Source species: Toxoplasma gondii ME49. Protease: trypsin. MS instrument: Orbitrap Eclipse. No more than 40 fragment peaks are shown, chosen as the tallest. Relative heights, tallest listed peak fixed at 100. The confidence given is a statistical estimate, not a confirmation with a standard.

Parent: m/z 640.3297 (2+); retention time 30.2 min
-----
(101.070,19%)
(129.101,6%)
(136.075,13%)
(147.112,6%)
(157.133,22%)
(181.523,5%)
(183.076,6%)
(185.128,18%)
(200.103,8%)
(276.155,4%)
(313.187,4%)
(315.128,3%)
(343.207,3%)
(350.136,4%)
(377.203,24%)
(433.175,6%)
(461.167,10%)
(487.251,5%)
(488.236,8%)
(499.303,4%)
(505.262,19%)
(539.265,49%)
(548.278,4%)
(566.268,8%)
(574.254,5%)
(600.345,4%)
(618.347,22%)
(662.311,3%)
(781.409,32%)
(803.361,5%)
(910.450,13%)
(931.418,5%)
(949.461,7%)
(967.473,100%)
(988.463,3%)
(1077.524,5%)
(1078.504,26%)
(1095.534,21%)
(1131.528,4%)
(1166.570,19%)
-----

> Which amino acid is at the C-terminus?
Lysine, i.e. K.

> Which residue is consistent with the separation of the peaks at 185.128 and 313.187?
The residue mass of glutamine (Q) is 128.059, which matches the gap of 128.059.

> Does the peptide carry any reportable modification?
The answer is no.

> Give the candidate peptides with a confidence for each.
{"LAQGEYLQTEK": "99%"}

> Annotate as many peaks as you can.
y1 (147.112), y2 (276.155), y3 (377.203), y4 (505.262), y5 (618.347), y6 (781.409), y7 (910.450), y8 (967.473), y9 (1095.534), y10 (1166.570), b2 (185.128), b3 (313.187), b6 (662.311), y1-H2O (129.101), y4-H2O (487.251), y4-NH3 (488.236), y8-H2O (949.461), y9-H2O (1077.524), y9-NH3 (1078.504), y9-H2O(2+) (539.265), a2 (157.133), int AQ (200.103), int QGE (315.128), int GEY (350.136), imm(Q) (101.070), imm(Y) (136.075)

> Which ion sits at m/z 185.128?
mz=185.128; ion=b2; description=the first 2 residues (LA), charge 1+

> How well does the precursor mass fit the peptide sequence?
Using the theoretical m/z of 640.3301, one obtains an error of -0.6 ppm.